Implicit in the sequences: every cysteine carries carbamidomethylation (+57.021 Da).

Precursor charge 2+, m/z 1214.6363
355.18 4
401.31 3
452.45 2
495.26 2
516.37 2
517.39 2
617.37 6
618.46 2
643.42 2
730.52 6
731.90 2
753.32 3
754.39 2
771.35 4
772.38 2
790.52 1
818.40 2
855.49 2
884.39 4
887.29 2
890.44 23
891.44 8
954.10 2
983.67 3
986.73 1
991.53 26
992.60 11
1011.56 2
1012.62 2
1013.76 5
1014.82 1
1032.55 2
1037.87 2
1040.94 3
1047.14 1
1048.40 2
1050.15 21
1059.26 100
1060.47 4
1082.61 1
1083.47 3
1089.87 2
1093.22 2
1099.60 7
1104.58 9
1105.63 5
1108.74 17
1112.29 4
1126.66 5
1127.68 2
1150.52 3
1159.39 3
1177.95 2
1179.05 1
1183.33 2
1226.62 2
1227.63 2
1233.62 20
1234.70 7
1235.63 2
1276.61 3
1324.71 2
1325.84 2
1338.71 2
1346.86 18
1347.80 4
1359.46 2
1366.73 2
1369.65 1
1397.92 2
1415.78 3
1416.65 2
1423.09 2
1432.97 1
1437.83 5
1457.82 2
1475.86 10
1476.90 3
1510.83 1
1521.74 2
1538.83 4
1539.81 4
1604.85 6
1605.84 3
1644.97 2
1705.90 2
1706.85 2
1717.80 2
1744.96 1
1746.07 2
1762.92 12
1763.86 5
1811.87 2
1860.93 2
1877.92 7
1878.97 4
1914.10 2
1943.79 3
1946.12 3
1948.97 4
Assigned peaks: [(1059.26, "y19^2"), (991.53, "y8"), (890.44, "y7"), (1050.15, "y19-18^2"), (1233.62, "y10"), (1346.86, "y11"), (1108.74, "y20^2"), (1762.92, "y15"), (992.60, "y8+i"), (1475.86, "y12"), (1104.58, "y9"), (891.44, "y7+i"), (1234.70, "y10+i"), (1877.92, "y16"), (1099.60, "y20-18^2"), (617.37, "y5"), (730.52, "y6"), (1604.85, "y13"), (1437.83, "b14"), (1105.63, "y9+i"), (1763.86, "y15+i"), (1538.83, "b15"), (1347.80, "y11+i"), (1878.97, "y16+i"), (1948.97, "y17"), (1539.81, "b15+i"), (401.31, "y3"), (1605.84, "y13+i"), (1476.90, "y12+i"), (1706.85, "y14+i"), (618.46, "y5+i"), (1705.90, "y14"), (1324.71, "b13"), (516.37, "y4"), (1325.84, "b13+i")]
Potential peptides:
1. VLVPAADGTEEIELTCITDILR	0.99
Theoretical neutral mass: 2427.2567 Da
Cleavages seen: 17 of 21
From protein: DJ-1/PfpI domain-containing protein (TCDM_01533, V5DQT9)
Protein positions: 90-111
Taxon: Trypanosoma cruzi
Observed mass: 2427.258 Da

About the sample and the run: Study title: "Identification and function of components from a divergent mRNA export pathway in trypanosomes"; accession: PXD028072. Sample origin: Trypanosoma cruzi Dm28c. Sample conditions: strain: Dm28c; genotype: wild type. The proteins were cleaved with trypsin. Mass spectrometer used: LTQ Orbitrap XL ETD. The fragment scans are low resolution (about ±0.5 m/z).